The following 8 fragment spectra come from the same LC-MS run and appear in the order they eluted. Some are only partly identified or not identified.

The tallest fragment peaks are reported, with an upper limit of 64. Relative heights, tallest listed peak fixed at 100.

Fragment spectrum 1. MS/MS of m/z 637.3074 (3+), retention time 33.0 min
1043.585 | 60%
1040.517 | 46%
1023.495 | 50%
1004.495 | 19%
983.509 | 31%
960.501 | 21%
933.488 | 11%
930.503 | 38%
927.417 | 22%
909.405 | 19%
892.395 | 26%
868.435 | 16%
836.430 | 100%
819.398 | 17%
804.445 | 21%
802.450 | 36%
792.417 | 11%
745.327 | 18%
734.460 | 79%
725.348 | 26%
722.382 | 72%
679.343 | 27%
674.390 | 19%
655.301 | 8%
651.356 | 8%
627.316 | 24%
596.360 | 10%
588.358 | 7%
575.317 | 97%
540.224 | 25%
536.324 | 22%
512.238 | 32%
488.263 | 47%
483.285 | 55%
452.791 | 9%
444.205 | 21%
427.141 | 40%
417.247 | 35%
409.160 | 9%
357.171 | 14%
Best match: LENSPGGSQGFNFSAGAAAK, probability 90%
Backbone bonds with an ion: 9 of 19; Residues the ladder does not order: L1-N3, P5-G7, S8-Q9, S14-A15, G16-K20
Fragment ions: 417.247 -> y5+, 575.317 -> y7+, 722.382 -> y8+, 836.430 -> y9+, 983.509 -> y10+, 1040.517 -> y11+, 357.171 -> b3+, 444.205 -> b4+, 655.301 -> b7+, 927.417 -> b10+, 819.398 -> y9-NH3+, 1023.495 -> y11-NH3+, 512.238 -> y11-NH3++, 725.348 -> y16-NH3++, 909.405 -> b10-H2O+

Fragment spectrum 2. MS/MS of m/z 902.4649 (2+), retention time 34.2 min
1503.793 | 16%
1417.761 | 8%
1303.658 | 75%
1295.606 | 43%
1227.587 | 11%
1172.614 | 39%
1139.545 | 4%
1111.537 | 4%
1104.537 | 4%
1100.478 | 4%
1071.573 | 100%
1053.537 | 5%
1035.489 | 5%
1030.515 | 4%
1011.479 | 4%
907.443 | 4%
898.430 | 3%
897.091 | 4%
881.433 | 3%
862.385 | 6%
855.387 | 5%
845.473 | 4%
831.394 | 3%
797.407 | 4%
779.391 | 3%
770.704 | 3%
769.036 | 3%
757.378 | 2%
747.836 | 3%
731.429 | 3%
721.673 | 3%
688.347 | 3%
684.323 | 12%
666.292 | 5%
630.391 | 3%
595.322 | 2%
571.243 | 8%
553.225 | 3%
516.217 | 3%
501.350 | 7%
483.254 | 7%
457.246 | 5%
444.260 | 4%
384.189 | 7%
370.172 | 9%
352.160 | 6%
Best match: VNSSIMTPENTELIQK, probability 90%
Backbone bonds with an ion: 7 of 15; Residues the ladder does not order: V1-S3, S4-I5, P8-E9, E12-K16
Fragment ions: 630.391 -> y5+, 731.429 -> y6+, 845.473 -> y7+, 1071.573 -> y9+, 1172.614 -> y10+, 1303.658 -> y11+, 1503.793 -> y13+, 370.172 -> b4-H2O+, 483.254 -> b5-H2O+, 684.323 -> internal PENTEL

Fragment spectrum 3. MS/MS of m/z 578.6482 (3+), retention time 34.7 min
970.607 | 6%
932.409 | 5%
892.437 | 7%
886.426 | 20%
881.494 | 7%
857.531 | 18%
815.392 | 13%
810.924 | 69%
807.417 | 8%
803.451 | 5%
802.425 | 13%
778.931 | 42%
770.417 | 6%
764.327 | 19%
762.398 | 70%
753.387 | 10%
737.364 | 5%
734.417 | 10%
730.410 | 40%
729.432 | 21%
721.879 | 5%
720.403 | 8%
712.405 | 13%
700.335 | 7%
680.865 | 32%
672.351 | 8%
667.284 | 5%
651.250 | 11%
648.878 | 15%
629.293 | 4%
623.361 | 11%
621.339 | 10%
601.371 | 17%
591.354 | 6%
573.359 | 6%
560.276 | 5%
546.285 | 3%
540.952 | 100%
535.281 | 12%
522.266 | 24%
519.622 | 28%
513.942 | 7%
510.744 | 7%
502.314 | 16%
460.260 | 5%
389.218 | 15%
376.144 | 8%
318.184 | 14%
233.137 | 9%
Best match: IPYDM[Oxidation]QLKQVLANGK, probability 99%
Backbone bonds with an ion: 9 of 14; Residues the ladder does not order: M5-Q6, V10-L11, A12-K15
Fragment ions: 389.218 -> y4+, 601.371 -> y6+, 729.432 -> y7+, 857.531 -> y8+, 970.607 -> y9+, 623.361 -> y11++, 680.865 -> y12++, 762.398 -> y13++, 810.924 -> y14++, 540.952 -> y14+++, 764.327 -> b6+, 712.405 -> y7-NH3+, 591.354 -> y11-CH4SO++, 672.351 -> y12-NH3++, 753.387 -> y13-H2O++, 778.931 -> y14-CH4SO++, 802.425 -> y14-NH3++, 700.335 -> b6-CH4SO+, 651.250 -> internal PYDM[Oxidation]Q

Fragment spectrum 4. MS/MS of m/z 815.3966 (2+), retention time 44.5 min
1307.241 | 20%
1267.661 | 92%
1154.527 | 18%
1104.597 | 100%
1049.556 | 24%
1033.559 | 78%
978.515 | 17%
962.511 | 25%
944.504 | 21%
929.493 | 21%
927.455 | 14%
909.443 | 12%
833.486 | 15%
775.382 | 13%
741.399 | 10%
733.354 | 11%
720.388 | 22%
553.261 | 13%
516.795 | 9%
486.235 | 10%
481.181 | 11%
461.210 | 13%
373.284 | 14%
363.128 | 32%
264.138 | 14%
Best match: M[Oxidation]TNFASKNKAAQM[Oxidation]R, probability 90%
Backbone bonds with an ion: 4 of 13; Residues the ladder does not order: M1-N3, F4-A5, K7-N8, K9-R14
Fragment ions: 720.388 -> y6+, 962.511 -> y8+, 1049.556 -> y9+, 1267.661 -> y11+, 363.128 -> b3+, 733.354 -> y13-NH3++

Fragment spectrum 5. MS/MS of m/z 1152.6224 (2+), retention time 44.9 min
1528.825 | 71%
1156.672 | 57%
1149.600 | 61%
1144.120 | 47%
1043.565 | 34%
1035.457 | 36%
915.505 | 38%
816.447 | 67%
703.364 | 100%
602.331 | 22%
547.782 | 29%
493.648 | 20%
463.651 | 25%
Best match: FTLGETKEELLQVLGLQEEK, probability 90%
Backbone bonds with an ion: 5 of 19; Residues the ladder does not order: F1-L10, G15-K20
Fragment ions: 703.364 -> y6+, 816.447 -> y7+, 915.505 -> y8+, 1043.565 -> y9+, 1156.672 -> y10+, 1144.120 -> prec-NH3++

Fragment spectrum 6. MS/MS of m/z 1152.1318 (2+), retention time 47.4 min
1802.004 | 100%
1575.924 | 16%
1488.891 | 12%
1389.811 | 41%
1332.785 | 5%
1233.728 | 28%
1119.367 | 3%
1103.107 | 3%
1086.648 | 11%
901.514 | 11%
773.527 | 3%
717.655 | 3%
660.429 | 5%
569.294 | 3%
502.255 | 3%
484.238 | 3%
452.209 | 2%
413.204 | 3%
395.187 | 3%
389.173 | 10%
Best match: SSVDLPESVGVFGQQISLSLLK, probability 90%
Backbone bonds with an ion: 10 of 21; Residues the ladder does not order: S1-D4, P6-E7, G13-Q15, S17-K22
Fragment ions: 660.429 -> y6+, 773.527 -> y7+, 1086.648 -> y10+, 1233.728 -> y11+, 1332.785 -> y12+, 1389.811 -> y13+, 1488.891 -> y14+, 1575.924 -> y15+, 1802.004 -> y17+, 901.514 -> y17++, 389.173 -> b4+, 502.255 -> b5+, 484.238 -> b5-H2O+, 413.204 -> internal PESV, 569.294 -> internal PESVGV

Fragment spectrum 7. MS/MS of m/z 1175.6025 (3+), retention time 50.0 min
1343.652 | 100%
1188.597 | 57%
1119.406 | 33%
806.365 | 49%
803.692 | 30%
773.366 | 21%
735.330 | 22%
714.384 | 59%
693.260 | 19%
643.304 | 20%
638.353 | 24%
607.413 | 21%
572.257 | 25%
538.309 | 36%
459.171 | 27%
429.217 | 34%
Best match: EEEAIYAPAQVAAPAALVADAPLTAVDYPAM[Oxidation]IPVA, probability 60% / something else, probability 40%
Fragment ions: 714.384 -> y7+, 459.171 -> b4+, 572.257 -> b5+, 735.330 -> b6+, 806.365 -> b7+, 1343.652 -> b13+, 429.217 -> internal PAM[Oxidation]I

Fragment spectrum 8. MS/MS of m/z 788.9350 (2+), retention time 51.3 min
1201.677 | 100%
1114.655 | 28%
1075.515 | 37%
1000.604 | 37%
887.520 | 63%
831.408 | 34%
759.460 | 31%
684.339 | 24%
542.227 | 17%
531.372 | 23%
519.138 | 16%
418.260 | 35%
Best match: DFLSNLQEVILGTK, probability 90%
Backbone bonds with an ion: 5 of 13; Residues the ladder does not order: D1-L3, E8-K14
Fragment ions: 759.460 -> y7+, 887.520 -> y8+, 1000.604 -> y9+, 1114.655 -> y10+, 1201.677 -> y11+

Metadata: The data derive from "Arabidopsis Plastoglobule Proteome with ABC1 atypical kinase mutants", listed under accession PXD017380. The sample material stems from Arabidopsis thaliana. Recorded for this sample: strain: Col-0; time: 2.5 weeks growth; medium: soil, 16 hour photoperiod. The enzyme used for digestion was trypsin. MS/MS acquired on Q Exactive.